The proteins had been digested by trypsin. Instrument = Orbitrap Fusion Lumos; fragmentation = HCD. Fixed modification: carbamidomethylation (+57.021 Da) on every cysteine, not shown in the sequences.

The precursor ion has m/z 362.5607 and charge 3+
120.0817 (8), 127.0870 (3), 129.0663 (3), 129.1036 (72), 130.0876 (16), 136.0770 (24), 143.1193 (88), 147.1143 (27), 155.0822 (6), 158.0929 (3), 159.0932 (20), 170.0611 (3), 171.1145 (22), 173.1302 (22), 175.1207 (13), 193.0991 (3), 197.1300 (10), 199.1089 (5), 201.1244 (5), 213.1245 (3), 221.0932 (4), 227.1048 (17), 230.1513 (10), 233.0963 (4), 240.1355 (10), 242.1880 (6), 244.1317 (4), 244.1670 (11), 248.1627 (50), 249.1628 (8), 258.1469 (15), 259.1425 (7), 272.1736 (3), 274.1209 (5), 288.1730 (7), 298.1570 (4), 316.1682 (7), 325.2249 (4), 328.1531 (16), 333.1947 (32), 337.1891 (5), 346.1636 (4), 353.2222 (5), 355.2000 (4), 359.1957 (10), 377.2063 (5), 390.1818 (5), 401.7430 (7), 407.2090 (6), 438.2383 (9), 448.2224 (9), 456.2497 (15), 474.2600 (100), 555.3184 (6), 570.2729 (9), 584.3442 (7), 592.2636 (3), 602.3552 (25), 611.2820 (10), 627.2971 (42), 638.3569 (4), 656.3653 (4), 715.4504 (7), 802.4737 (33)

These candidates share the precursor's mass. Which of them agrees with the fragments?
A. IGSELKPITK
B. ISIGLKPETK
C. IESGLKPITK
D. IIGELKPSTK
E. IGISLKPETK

E, IGISLKPETK.

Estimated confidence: secure, 99%
What each peak is:
mz,ion
129.1036,y(1)-18
130.0876,y(1)-17
143.1193,a(2)
147.1143,y(1)
171.1145,b(2)
173.1302,int IS-28
199.1089,int PE-28
201.1244,int IS
227.1048,int PE
230.1513,y(2)-18
240.1355,int GIS-18
242.1880,int LK
248.1627,y(2)
258.1469,int GIS
328.1531,int PET
337.1891,int KPE-18
353.2222,b(4)-18
355.2000,int KPE
359.1957,y(3)-18
377.2063,y(3)
401.7430,y(7)^2
456.2497,y(4)-18
474.2600,y(4)
584.3442,y(5)-18
602.3552,y(5)
802.4737,y(7)